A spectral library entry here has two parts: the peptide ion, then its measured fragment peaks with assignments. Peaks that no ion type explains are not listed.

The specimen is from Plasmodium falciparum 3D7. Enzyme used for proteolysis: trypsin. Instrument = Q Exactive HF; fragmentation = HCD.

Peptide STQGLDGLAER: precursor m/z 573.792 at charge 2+
[84.045, 168] immonium E-H2O
[86.097, 1000] immonium L/I
[101.071, 351] immonium Q
[158.092, 97] y1-NH3
[161.092, 131] a2
[171.076, 153] b2-H2O
[175.119, 318] y1
[375.199, 137] y3
[470.747, 86] y9-H2O²⁺
[545.304, 332] y5
[660.329, 243] y6
[773.416, 110] y7
[830.438, 286] y8
How sure: confident, 99%

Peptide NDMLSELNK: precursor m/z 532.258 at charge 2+
[84.045, 114] immonium E-H2O
[84.081, 320] immonium K-NH3
[86.097, 1000] immonium L/I
[87.056, 299] a1
[88.040, 311] immonium D
[102.055, 109] immonium E
[104.053, 407] immonium M
[129.102, 528] y1-H2O
[130.086, 129] y1-NH3
[147.113, 280] y1
[202.082, 288] a2
[217.081, 195] internal SE
[230.077, 638] b2
[244.129, 130] y2-NH3
[261.156, 406] y2
[312.155, 101] internal LSE-H2O
[330.165, 166] internal LSE
[361.117, 261] b3
[374.239, 196] y3
[503.283, 98] y4
[590.313, 374] y5
[703.399, 264] y6
[834.434, 123] y7
How sure: confident, 99%

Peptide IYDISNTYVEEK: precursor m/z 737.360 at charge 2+
[129.103, 160] y1-H2O
[130.087, 52] y1-NH3
[136.076, 1000] immonium Y
[147.113, 113] y1
[173.129, 58] internal IS-CO
[201.123, 201] internal IS
[229.119, 74] internal DI
[249.160, 791] a2
[258.145, 90] y2-H2O
[276.156, 91] y2
[277.155, 220] b2
[279.097, 134] internal YD
[285.119, 63] internal SNT-H2O
[303.130, 55] internal SNT
[364.187, 54] a3
[387.188, 215] y3-H2O
[392.182, 542] b3
[405.199, 146] y3
[504.266, 198] y4
[667.329, 135] y5
[768.380, 118] y6
[882.421, 101] y7
[969.452, 361] y8
[1082.538, 115] y9
[1197.562, 313] y10
[1360.630, 97] y11
How sure: confident, 99%